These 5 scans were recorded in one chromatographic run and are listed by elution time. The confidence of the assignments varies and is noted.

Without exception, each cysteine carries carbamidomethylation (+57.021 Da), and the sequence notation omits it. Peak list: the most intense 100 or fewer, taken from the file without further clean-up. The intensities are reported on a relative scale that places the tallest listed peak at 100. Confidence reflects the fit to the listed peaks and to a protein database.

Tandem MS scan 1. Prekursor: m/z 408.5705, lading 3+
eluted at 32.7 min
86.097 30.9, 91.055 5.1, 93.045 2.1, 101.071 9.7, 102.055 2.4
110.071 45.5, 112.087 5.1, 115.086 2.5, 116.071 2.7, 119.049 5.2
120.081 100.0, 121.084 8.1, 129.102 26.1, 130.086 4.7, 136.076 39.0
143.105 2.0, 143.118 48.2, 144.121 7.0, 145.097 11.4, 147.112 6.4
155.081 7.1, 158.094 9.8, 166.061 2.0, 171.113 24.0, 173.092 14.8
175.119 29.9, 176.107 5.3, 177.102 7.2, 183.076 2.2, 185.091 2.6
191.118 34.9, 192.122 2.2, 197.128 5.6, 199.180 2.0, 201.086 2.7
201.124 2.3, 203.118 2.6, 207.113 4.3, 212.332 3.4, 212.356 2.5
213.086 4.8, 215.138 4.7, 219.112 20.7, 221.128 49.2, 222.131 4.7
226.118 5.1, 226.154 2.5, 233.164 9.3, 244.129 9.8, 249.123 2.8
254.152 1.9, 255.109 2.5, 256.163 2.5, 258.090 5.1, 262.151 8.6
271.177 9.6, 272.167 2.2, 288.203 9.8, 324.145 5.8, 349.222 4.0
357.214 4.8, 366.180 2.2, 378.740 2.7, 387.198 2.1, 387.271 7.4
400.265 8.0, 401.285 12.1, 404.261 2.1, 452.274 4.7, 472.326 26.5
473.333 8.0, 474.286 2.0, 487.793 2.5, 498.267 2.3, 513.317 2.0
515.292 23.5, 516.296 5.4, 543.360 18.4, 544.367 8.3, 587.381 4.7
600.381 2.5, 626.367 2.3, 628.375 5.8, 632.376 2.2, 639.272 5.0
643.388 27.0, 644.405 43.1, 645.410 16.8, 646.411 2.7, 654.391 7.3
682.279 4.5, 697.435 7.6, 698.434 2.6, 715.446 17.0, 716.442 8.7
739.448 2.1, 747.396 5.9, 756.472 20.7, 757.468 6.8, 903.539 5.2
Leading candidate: TFAFLKDRPK at M+1, probability 0.50; or TFAFIKDRPK at M+1, probability 0.50
Mass alone cannot separate the I and L versions.
Fragment annotation for the first candidate: {"147.11": "y1", "400.27": "y3", "515.29": "y4", "643.39": "y5", "756.47": "y6", "378.74": "y6²⁺", "903.54": "y7", "452.27": "y7²⁺", "487.79": "y8²⁺", "249.12": "b2", "129.10": "y1-H2O", "130.09": "y1-NH3", "226.15": "y2-H2O", "498.27": "y4-NH3", "626.37": "y5-NH3", "739.45": "y6-NH3", "221.13": "a2", "357.21": "LKD internal", "366.18": "FAF internal", "513.32": "LKDR internal", "86.10": "imm L/I", "112.09": "imm R-NH3", "120.08": "imm F", "121.08": "imm F isotope", "222.13": "a2 isotope", "516.30": "y4 isotope"}

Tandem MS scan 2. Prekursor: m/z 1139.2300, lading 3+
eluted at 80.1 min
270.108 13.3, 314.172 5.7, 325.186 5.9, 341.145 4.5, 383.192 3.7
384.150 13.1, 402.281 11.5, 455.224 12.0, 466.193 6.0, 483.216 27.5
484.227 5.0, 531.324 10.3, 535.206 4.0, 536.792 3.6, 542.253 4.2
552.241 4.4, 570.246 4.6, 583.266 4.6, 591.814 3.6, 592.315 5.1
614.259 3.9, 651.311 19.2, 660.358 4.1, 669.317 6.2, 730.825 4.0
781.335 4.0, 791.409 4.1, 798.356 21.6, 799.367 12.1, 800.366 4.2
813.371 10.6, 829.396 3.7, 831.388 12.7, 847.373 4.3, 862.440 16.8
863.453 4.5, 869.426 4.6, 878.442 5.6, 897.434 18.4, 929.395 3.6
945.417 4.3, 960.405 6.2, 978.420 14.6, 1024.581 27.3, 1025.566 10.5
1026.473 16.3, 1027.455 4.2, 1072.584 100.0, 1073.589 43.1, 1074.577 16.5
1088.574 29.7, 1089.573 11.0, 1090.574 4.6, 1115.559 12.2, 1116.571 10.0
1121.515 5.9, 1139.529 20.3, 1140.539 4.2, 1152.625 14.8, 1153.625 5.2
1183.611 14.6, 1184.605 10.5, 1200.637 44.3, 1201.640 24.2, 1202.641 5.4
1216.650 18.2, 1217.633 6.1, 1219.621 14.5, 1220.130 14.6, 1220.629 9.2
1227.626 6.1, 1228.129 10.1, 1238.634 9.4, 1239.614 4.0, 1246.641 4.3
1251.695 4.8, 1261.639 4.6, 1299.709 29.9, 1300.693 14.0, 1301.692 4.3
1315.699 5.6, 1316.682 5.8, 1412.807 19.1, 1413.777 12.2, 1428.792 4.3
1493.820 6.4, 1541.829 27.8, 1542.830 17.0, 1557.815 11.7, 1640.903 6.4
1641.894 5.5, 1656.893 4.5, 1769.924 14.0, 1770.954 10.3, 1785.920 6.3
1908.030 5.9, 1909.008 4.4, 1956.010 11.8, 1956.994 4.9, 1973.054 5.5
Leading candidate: LAEGTEMVM(+15.99)PGDNVSVT(+27.99)VELVQPIAMEEKVR, probability 0.65; or LAEGTEMVMP(+15.99)GDNVSVT(+27.99)VELVQPIAMEEKVR, probability 0.10; or LAEGTEM(+15.99)VMPGDNVSVT(+27.99)VELVQPIAMEEKVR, probability 0.05; or LAEGTEMVM(+15.99)PGDNVS(+27.99)VTVELVQPIAMEEKVR, probability 0.05
Too few site-determining ions to place the modification firmly.
From protein: Elongation factor Tu (tuf, A0A1I7ND00)
Fragment annotation for the first candidate: {"402.28": "y3", "531.32": "y4", "660.36": "y5", "791.41": "y6", "862.44": "y7", "1072.58": "y9", "536.79": "y9²⁺", "1200.64": "y10", "1299.71": "y11", "1412.81": "y12", "1541.83": "y13", "1640.90": "y14", "1769.92": "y15", "1956.01": "y17", "1219.62": "y22²⁺", "314.17": "b3", "831.39": "b8", "978.42": "b9", "1183.61": "y10-NH3", "591.81": "y10-H2O²⁺", "592.32": "y10-NH3²⁺", "583.27": "b6-H2O", "813.37": "b8-H2O", "960.41": "b9-H2O", "270.11": "PGD internal", "325.19": "VQP internal", "384.15": "PGDN internal", "483.22": "PGDNV internal", "570.25": "PGDNVS internal", "1073.59": "y9 isotope", "1184.61": "y10-NH3 isotope", "1201.64": "y10 isotope", "1202.64": "y10 2nd isotope", "1220.13": "y22²⁺ isotope", "1220.63": "y22²⁺ 2nd isotope", "1542.83": "y13 isotope", "1641.89": "y14 isotope"}

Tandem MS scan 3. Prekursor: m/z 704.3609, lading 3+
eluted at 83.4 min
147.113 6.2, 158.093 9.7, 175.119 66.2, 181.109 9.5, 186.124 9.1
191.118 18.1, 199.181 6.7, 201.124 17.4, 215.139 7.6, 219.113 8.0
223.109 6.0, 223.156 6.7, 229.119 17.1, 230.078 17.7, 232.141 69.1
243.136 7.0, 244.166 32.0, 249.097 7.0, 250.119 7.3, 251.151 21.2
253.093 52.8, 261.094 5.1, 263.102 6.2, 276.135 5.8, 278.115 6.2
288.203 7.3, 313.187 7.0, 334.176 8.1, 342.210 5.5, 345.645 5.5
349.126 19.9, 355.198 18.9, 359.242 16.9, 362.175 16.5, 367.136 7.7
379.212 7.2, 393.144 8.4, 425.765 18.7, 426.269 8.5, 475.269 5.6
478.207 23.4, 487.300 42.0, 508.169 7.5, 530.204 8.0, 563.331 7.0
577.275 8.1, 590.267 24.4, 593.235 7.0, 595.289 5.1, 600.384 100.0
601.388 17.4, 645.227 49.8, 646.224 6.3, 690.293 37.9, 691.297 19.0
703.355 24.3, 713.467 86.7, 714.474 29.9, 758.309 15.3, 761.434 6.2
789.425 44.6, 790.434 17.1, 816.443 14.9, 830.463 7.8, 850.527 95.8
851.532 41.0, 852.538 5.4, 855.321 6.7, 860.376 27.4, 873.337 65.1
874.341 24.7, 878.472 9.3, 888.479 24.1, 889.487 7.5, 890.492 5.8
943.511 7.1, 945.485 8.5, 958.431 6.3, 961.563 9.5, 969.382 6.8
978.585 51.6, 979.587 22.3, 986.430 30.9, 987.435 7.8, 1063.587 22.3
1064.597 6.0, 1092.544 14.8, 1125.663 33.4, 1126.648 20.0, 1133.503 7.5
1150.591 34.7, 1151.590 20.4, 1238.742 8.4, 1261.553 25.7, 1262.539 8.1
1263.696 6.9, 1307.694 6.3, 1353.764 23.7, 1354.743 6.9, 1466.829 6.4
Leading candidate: TGRFDLVVFDVGLPDMDGR at M+2, probability 0.90
Cleavages seen: 9 of 18; From protein: DNA-binding response regulator, OmpR family, contains REC and winged-helix (WHTH) domain (SAMN04488557_3297, A0A1I7NSX6)
Fragment annotation: {"175.12": "y1", "232.14": "y2", "478.21": "y4", "593.24": "y5", "690.29": "y6", "345.65": "y6²⁺", "158.09": "b3²⁺", "577.28": "b5", "789.43": "b7", "1150.59": "b10", "761.43": "a7", "691.30": "y6 isotope", "790.43": "b7 isotope", "1151.59": "b10 isotope"}

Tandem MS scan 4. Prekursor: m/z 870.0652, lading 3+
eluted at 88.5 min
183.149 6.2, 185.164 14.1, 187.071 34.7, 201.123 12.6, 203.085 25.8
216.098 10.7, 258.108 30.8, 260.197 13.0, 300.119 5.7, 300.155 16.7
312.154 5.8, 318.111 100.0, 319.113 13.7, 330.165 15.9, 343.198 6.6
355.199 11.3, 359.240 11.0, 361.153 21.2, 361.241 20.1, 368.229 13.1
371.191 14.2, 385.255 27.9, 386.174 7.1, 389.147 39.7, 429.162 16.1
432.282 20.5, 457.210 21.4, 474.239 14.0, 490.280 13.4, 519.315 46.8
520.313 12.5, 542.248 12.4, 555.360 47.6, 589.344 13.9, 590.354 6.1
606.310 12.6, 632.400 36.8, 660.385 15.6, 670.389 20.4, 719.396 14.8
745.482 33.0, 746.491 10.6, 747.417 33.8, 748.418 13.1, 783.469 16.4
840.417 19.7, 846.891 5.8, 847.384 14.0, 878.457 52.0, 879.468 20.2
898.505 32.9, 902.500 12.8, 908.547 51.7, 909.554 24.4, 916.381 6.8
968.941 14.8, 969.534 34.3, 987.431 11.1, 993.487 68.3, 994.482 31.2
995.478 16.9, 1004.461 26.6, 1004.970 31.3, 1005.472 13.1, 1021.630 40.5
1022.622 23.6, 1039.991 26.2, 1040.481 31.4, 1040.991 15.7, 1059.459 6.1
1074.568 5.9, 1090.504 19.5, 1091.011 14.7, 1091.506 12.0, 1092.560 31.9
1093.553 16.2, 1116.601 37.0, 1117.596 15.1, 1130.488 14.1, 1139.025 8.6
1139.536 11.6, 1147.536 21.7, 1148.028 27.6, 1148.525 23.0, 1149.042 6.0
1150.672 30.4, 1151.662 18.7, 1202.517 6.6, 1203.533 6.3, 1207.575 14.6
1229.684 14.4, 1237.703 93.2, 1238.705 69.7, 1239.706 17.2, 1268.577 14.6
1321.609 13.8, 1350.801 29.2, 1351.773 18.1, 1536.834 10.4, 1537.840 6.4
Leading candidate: not identified

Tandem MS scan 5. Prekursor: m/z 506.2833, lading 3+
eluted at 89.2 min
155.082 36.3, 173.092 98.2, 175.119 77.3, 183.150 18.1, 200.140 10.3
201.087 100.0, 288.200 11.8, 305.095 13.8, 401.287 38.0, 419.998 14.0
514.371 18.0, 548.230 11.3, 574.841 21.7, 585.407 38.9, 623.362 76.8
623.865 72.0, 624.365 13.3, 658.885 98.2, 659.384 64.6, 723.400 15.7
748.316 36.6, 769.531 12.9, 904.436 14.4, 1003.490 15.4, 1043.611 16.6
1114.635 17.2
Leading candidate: AEAPLEDALALLIR + a sodium ion in place of a proton (+21.982 Da) (site open), probability 0.90
From protein: Cobaltochelatase subunit CobT (SAMN04488557_3144, A0A1I7NS18)
Fragment annotation: {"175.12": "y1", "288.20": "y2", "401.29": "y3", "514.37": "y4", "585.41": "y5", "769.53": "y7", "574.84": "y10²⁺", "623.36": "y11²⁺", "658.89": "y12²⁺", "723.40": "y13²⁺", "201.09": "b2", "748.32": "b7", "173.09": "a2", "548.23": "PLE(+21.98)DA internal", "623.87": "y11²⁺ isotope", "624.37": "y11²⁺ 2nd isotope", "659.38": "y12²⁺ isotope"}

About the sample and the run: The sample was taken from Hyphomicrobium sp. MC8b. Recorded for this sample: strain: MC8b; material: cells; medium: mineral minimal medium; time: exponential phase; genome: PRJEB40967. Proteins were cut into peptides with trypsin. The data come from Q Exactive HF.